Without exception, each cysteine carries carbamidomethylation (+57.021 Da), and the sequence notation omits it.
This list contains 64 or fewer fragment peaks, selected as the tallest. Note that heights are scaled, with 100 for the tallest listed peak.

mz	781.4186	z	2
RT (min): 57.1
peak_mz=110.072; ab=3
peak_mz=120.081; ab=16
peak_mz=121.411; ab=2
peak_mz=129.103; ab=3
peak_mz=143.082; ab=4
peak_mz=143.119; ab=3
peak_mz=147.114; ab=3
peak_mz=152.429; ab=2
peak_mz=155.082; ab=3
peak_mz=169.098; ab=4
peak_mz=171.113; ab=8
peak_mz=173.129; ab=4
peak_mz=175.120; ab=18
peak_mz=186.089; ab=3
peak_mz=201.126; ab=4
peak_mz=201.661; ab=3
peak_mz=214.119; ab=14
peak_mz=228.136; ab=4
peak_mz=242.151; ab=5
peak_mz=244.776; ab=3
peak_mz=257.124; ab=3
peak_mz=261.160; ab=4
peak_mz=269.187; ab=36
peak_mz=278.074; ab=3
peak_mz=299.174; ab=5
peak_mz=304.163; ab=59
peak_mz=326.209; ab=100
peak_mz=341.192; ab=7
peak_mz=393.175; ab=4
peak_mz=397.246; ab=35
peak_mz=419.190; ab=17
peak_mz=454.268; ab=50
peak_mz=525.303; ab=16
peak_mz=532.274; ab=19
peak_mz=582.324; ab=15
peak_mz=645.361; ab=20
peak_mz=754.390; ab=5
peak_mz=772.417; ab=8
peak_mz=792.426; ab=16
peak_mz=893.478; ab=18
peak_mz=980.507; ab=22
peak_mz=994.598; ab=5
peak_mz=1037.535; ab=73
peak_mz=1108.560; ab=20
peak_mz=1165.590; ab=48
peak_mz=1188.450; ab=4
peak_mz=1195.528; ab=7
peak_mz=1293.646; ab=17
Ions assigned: 175.120 = y1; 304.163 = y2; 419.190 = y3; 532.274 = y4; 645.361 = y5; 792.426 = y6; 893.478 = y7; 980.507 = y8; 1037.535 = y9; 1108.560 = y10; 1165.590 = y11; 1293.646 = y13; 269.187 = b2; 326.209 = b3; 397.246 = b4; 454.268 = b5; 525.303 = b6; 582.324 = b7; 772.417 = p-H2O++; 143.119 = LG-CO internal; 171.113 = LG internal; 186.089 = GAG internal; 242.151 = LGA internal; 257.124 = GAGA internal; 261.160 = FI internal; 299.174 = LGAG internal; 120.081 = immonium F
Proposed sequence: (ac)-LLGAGAGSTFIIDER
Confidence in the match: firm
Elemental formula: C69H112N18O23
Calculated monoisotopic mass: 1560.8148 Da
Protein: Cadherin-19 (CDH19, Q9H159)
Residues: 81-95
Species: Homo sapiens
Precursor neutral mass: 1560.823 Da

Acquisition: Taxon: Homo sapiens. Protease used: trypsin. These are HCD spectra.